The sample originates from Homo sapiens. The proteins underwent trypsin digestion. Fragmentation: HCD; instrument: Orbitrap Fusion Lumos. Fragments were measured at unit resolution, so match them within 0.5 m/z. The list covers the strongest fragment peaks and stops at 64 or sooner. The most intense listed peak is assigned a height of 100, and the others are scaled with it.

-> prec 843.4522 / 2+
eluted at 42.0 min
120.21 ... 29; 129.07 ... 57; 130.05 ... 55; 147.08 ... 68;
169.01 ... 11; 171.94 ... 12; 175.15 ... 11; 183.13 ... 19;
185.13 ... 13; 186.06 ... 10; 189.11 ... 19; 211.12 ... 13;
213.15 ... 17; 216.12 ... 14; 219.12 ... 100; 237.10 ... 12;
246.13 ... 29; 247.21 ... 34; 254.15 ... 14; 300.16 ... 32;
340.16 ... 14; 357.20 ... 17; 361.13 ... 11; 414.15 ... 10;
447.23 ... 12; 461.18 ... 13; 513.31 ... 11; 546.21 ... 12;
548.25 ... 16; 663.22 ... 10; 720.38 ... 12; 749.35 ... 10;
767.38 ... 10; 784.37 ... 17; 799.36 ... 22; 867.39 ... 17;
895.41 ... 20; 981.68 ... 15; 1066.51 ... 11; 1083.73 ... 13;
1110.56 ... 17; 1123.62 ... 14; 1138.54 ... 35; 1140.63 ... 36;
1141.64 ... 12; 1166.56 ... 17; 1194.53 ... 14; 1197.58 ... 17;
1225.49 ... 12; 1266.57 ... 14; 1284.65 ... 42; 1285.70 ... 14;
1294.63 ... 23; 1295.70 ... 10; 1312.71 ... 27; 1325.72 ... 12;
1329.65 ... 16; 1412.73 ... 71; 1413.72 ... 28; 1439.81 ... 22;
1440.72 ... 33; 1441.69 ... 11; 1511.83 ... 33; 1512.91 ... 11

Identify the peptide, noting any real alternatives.
FVNGQPRPLESSQVK (almost certain)

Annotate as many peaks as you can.
129.07 [y1-H2O] | 147.08 [y1] | 219.12 [a2] | 246.13 [y2] | 247.21 [b2] | 357.20 [y3-NH3] | 361.13 [b3] | 461.18 [y4] | 546.21 [b5] | 548.25 [y5] | 720.38 [y13++] | 799.36 [b7] | 1123.62 [y10-NH3] | 1138.54 [b10] | 1140.63 [y10] | 1141.64 [y10 isotope] | 1225.49 [b11] | 1294.63 [b12-H2O] | 1295.70 [b12-H2O isotope] | 1312.71 [b12] | 1325.72 [y12] | 1439.81 [y13] | 1440.72 [b13] | 1441.69 [b13 isotope]

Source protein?
Protein TFG (TFG, Q92734), residues 89 to 103.

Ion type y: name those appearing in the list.
y1, y2, y4, y5, y10, y12 and y13.

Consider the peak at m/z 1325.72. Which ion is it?
The peak at m/z 1325.72 belongs to y12, i.e. the last 12 residues (GQPRPLESSQVK), charge 1+.

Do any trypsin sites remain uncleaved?
Count: 0.